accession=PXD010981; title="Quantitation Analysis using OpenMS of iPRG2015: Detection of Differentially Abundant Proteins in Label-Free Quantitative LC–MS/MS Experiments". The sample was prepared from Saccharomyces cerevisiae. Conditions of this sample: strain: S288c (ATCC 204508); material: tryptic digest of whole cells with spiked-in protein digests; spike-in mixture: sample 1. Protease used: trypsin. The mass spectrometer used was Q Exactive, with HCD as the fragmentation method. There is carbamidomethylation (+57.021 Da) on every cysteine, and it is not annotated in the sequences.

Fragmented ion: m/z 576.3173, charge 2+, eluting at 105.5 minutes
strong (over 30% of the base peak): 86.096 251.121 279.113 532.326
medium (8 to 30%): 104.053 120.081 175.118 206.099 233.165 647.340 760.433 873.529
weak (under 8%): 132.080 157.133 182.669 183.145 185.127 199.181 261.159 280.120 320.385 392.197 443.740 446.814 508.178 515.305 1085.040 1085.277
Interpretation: MFILDPIFR - secure
PTMs: none
Chemical formula: C56H86N12O12S
Calculated monoisotopic mass: 1150.6209 Da
Precursor error: -0.7 ppm
Protein match: Elongation factor 2 (EFT1, P32324)
Protein positions: 275-283
Taxon: Saccharomyces cerevisiae
Cleavage: one end was not made by the enzyme
Order not shown by the fragments: M1-F2, P6-F8
Peak identities: 86.096 (imm L/I), 104.053 (imm M), 120.081 (imm F), 175.118 (y1+), 233.165 (internal FI-CO), 251.121 (a2+), 261.159 (internal FI), 279.113 (b2+), 392.197 (b3+), 515.305 (y4-NH3+), 532.326 (y4+), 647.340 (y5+), 760.433 (y6+), 873.529 (y7+)